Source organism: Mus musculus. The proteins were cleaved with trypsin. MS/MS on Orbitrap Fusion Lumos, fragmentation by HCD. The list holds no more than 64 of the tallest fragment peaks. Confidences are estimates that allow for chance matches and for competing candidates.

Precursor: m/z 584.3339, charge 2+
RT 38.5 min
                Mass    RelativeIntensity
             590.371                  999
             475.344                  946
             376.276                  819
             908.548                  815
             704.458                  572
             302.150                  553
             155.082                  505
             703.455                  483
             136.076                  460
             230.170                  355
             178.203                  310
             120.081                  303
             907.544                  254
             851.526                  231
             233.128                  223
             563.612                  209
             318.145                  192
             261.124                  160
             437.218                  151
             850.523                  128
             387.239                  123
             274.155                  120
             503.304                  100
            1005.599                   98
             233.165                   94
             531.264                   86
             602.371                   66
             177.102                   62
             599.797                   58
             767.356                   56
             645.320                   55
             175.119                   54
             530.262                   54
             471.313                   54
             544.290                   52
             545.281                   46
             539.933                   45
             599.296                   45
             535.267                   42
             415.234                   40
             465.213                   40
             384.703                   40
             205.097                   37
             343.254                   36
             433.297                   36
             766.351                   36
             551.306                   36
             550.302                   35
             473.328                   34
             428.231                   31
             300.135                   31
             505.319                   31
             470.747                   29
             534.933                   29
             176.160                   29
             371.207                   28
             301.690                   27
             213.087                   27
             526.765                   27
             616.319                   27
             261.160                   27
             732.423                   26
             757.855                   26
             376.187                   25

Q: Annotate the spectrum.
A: imm. F at 120.081, imm. Y at 136.076, internal PG at 155.082, internal GF-CO at 177.102, internal GF at 205.097, whole tag at 230.170, a2 at 233.128, internal FI-CO at 233.165, b2 at 261.124, internal FI at 261.160, b3-H2O at 300.135, internal PGF at 302.150, b3 at 318.145, internal FID at 376.187, y1 at 376.276, internal PGFI at 415.234, a4 at 437.218, b4 at 465.213, y2 at 475.344, internal PGFID at 530.262, y3 at 590.371, y4 at 703.455, y5 at 850.523, y6 at 907.544

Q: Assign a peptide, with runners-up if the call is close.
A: {"YPGFIDVK(+229.16)": "secure"}

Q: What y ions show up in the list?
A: y1, y2, y3, y4, y5 and y6.

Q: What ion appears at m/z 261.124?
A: That peak, m/z 261.124, is b2: the first 2 residues (YP), charge 1+.

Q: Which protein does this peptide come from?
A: Arylacetamide deacetylase (Aadac, Q99PG0), residues 310 to 317.